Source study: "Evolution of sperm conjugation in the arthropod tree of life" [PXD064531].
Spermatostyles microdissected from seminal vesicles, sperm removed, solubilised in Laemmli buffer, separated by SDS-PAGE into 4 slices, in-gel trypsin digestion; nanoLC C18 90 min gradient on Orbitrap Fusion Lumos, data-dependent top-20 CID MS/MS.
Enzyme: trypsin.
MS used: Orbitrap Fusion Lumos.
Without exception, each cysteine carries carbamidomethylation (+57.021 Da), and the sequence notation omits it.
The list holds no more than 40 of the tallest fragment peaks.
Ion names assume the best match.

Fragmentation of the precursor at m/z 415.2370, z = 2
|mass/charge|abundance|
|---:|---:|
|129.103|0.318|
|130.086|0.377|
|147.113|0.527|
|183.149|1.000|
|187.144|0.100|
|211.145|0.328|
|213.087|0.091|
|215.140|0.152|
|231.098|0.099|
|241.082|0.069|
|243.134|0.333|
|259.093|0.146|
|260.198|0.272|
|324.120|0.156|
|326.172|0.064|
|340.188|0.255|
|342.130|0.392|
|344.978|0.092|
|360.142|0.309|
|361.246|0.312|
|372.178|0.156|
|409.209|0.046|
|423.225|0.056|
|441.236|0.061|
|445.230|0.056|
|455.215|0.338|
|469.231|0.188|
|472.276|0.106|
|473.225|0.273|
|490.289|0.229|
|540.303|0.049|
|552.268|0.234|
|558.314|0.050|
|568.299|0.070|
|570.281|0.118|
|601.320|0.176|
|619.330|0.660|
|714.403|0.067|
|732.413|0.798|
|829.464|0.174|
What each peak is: 147.113 -> y1 | 260.198 -> y2 | 490.289 -> y4 | 732.413 -> y6 | 340.188 -> b3 | 441.236 -> b4 | 570.281 -> b5 | 129.103 -> y1-H2O | 130.086 -> y1-NH3 | 472.276 -> y4-H2O | 714.403 -> y6-H2O | 423.225 -> b4-H2O | 552.268 -> b5-H2O | 829.464 -> precursor | 473.225 -> int EITE
Candidate: PEITELK (fair); LEEPTLK (speculative)
The fragments do not clearly separate these candidates.
Measured neutral mass: 828.459 Da